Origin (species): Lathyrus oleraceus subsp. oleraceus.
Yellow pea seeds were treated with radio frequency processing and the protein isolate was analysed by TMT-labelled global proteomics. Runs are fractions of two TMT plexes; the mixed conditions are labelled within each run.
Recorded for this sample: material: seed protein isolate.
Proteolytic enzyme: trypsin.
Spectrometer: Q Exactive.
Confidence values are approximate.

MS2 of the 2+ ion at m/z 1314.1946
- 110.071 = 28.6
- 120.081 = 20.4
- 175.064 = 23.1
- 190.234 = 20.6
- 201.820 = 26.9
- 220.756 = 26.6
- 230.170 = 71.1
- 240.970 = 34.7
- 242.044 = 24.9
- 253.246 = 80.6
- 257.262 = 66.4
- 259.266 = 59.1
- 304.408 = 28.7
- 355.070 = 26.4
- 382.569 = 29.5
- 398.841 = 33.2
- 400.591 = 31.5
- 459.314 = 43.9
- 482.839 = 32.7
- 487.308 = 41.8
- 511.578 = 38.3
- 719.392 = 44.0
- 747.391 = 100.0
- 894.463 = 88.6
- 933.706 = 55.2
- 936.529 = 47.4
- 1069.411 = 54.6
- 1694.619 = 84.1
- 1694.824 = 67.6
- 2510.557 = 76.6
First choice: (tmt)-SGLMEFVIPQADSSAFFPISVR
Match confidence: 0.60
Other possibilities: none close
Precursor neutral mass: 2626.375 Da
Interpreted peaks: y8 (936.529); b3 (487.308); b5 (747.391); b6 (894.463); a3 (459.314); a5 (719.392); imm F (120.081); cleaved tag (230.170)